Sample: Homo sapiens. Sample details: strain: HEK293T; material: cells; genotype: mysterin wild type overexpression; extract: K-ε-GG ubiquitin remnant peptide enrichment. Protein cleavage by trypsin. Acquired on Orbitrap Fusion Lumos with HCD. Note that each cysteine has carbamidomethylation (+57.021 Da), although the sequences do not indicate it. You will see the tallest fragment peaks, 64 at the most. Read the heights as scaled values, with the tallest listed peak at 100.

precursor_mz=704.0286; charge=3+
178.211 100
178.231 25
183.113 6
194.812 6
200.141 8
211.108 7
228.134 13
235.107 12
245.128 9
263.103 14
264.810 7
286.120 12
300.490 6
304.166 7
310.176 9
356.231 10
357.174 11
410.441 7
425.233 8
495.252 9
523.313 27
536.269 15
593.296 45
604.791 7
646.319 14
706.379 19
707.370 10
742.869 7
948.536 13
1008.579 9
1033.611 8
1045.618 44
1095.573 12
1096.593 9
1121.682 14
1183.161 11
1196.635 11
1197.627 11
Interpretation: LNELESDLTFK(gg)IGPEYK
Estimated confidence: 0.99
PTMs: a diglycine remnant of ubiquitin on K11
Theoretical neutral mass: 2109.0630 Da
Precursor error: +0.5 ppm
From protein: Pyridoxal-dependent decarboxylase domain-containing protein 1 (PDXDC1, Q6P996)
Residues: 552-568
Organism: Homo sapiens
Neutral mass: 2109.064 Da
Identified fragments: 593.296 [y5] | 706.379 [y6] | 536.269 [y4] | 228.134 [b2] | 1095.573 [y8] | 357.174 [b3] | 1196.635 [y9] | 310.176 [y2] | 200.141 [a2] | 211.108 [b2-NH3]